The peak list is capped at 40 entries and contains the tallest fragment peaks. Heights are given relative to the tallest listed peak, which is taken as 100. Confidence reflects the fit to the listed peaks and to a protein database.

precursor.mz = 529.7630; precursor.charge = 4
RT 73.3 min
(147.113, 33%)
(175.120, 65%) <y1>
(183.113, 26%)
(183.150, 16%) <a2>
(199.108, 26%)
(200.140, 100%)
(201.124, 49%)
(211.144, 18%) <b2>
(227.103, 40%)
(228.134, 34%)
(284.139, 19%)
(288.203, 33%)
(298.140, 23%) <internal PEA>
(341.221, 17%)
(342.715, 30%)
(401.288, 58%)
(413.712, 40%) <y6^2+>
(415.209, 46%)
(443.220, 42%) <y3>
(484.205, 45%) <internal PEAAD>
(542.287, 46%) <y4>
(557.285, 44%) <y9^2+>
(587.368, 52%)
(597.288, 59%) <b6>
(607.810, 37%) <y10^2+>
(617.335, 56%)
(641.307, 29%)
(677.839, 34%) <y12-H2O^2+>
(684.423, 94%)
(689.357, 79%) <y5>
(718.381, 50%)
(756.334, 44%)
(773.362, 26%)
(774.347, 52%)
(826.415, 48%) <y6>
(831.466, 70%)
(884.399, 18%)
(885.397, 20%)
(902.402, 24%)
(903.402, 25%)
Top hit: LPEAADFGTTSSLHFVHMR
Est. probability: 99%
Runners-up: n/a
Modified residues: none
Molecular formula: C94H142N26O28S
Calculated monoisotopic mass: 2115.0208 Da
Matched intensity: 36%
From protein: G-rich sequence factor 1 (GRSF1, Q12849)
Location: 388-406
Species: Homo sapiens
Observed mass: 2115.023 Da
Probably co-isolated: EFRPEDQPWLLR (3+, m/z 529.28): y2 288.203, y3 401.288, y4 587.368, y5 684.423, b6 774.347, b7 902.402

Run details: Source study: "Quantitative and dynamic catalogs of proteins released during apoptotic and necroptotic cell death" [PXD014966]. The biological source of the sample is Homo sapiens. Experimental condition: time: 7 h; method: label-free. The peptides result from digestion with trypsin. Precursor fragmentation: HCD.